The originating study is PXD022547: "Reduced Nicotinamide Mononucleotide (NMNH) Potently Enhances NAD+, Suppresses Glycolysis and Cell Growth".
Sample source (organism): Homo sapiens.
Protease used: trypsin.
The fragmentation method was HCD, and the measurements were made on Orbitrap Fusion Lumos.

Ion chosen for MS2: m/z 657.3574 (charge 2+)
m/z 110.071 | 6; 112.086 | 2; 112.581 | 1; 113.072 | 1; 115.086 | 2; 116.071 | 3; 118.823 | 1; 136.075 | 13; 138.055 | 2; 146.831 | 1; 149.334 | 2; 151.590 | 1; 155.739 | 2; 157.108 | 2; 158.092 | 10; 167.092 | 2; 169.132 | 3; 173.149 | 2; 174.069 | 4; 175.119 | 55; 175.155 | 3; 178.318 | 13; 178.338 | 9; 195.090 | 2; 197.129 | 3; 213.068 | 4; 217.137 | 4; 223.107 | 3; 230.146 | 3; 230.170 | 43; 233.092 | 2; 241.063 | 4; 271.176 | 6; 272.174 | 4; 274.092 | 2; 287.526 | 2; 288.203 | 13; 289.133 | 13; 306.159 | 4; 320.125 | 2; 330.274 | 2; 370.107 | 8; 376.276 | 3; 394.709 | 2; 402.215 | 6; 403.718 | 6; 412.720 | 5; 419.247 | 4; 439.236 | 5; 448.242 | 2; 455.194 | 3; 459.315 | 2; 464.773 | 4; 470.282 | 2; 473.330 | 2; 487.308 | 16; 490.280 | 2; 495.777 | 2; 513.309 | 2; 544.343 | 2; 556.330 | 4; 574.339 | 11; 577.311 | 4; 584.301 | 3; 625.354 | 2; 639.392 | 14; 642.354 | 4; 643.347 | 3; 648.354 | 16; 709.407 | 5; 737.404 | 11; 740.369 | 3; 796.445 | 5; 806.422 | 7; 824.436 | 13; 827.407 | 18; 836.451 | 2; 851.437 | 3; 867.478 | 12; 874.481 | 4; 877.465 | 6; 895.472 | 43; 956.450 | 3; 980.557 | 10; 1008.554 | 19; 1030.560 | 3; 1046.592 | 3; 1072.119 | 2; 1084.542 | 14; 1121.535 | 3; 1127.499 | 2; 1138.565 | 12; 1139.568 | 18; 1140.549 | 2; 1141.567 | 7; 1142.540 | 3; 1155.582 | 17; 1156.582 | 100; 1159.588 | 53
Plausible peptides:
  (tmt)-KESYSALMR, probability 60%
  K(tmt)ESYSALMR, probability 40%
Same sequence; the site is what is uncertain.
Protein match: Plectin (PLEC, Q15149) | Protein's organism: Homo sapiens
Fragment annotation, taking the likeliest candidate:
- 112.09: Imm-R-NH3
- 136.08: Imm-Y
- 157.11: y1-H2O
- 158.09: y1-NH3
- 175.12: y1
- 230.17: intact tag
- 289.13: y2-NH3
- 306.16: y2
- 330.27: a1
- 402.22: y3-NH3
- 403.72: b5-H2O²⁺
- 412.72: b5²⁺
- 419.25: y3
- 439.24: b6-H2O²⁺
- 448.24: b6²⁺
- 459.32: a2
- 470.28: b2-NH3
- 487.31: b2
- 490.28: y4
- 495.78: b7-H2O²⁺
- 556.33: b3-H2O
- 574.34: b3
- 577.31: y5
- 648.35: parent-H2O²⁺
- 709.41: a4
- 737.40: b4
- 740.37: y6
- 796.45: a5
- 806.42: b5-H2O
- 824.44: b5
- 827.41: y7
- 867.48: a6
- 877.47: b6-H2O
- 895.47: b6
- 956.45: y8
- 980.56: a7
- 1008.55: b7